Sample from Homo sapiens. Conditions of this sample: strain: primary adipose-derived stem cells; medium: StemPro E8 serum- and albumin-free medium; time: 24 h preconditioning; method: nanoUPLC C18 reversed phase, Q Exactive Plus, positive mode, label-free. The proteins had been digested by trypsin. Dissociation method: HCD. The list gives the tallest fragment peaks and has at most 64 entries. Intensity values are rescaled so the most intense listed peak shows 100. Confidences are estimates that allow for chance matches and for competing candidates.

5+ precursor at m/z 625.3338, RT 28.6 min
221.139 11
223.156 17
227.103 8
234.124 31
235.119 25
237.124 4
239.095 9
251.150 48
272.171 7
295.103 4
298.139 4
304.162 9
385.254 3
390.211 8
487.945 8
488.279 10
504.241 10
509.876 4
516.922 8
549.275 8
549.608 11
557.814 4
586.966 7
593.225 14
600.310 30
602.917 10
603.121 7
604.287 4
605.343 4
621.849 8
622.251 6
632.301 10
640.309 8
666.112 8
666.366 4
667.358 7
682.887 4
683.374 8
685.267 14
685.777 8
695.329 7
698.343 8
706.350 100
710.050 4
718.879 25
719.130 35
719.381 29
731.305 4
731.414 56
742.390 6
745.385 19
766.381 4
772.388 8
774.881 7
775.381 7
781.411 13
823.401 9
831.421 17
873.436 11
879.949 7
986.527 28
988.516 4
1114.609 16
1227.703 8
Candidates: {"IHPDGRVDGVREKSDPHIKLQLQAEER": 0.90}
PTMs: none
Calculated monoisotopic mass: 3121.6381 Da
Precursor mass error: -1.8 ppm
Share of listed intensity explained: 35%
Cleavages seen: 11 of 26
Species: Homo sapiens
Stretches of unproven order: I1-H2, P3-D15, A24-E25, E26-R27
Peak labels:
mz,ion
223.156,a2
251.150,b2
304.162,y2
487.945,y12^3
488.279,y12^3+i
504.241,y4
557.814,y9^2
586.966,b16^3
632.301,y5
640.309,PDGRVD internal
682.887,y11^2
731.414,y12^2
745.385,y6
781.411,p^4
831.421,b15^2
873.436,y7
879.949,b16^2
986.527,y8
1227.703,y10